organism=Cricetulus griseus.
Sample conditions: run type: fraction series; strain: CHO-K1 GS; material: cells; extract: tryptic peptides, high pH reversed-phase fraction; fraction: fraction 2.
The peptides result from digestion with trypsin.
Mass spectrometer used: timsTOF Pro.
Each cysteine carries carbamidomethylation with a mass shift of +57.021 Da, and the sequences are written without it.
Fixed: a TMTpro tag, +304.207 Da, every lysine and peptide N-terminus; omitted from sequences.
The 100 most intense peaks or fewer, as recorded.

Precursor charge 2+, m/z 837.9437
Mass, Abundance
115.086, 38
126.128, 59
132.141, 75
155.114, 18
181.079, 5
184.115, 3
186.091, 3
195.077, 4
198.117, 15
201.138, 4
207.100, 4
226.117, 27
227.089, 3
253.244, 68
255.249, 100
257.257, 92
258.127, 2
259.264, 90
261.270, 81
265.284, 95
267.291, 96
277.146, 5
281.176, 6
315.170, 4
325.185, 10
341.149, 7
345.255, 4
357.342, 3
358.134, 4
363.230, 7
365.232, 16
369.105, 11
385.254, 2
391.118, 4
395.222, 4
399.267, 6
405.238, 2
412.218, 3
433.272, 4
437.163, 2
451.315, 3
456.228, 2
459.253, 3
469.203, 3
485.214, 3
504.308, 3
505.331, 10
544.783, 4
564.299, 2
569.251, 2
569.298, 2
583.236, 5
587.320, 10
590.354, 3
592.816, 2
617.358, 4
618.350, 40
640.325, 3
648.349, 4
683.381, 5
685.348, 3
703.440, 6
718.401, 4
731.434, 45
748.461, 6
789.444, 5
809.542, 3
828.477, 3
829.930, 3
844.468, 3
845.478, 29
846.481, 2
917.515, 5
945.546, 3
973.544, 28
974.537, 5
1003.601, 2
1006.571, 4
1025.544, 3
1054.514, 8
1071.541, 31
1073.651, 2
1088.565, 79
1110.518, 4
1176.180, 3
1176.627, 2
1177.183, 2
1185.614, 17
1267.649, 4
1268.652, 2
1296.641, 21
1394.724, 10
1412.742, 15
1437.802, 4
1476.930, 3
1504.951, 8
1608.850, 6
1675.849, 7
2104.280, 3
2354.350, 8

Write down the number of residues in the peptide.
Length: 13 residues.

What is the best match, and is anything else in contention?
GAANINQDPQVML 99%

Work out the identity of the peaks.
587.320 y5, 433.272 b2, 504.308 b3, 618.350 b4, 731.434 b5, 845.478 b6, 973.544 b7, 1088.565 b8, 1185.614 b9, 1412.742 b11, 1071.541 b8-NH3, 1296.641 b10-NH3, 1394.724 b11-H2O, 590.354 a4, 703.440 a5, 945.546 a7, 325.185 internal PQV, 358.134 internal NQD, 456.228 internal PQVM, 469.203 internal QDPQ, 126.128 reporter ion, 132.141 reporter ion, 846.481 b6 isotope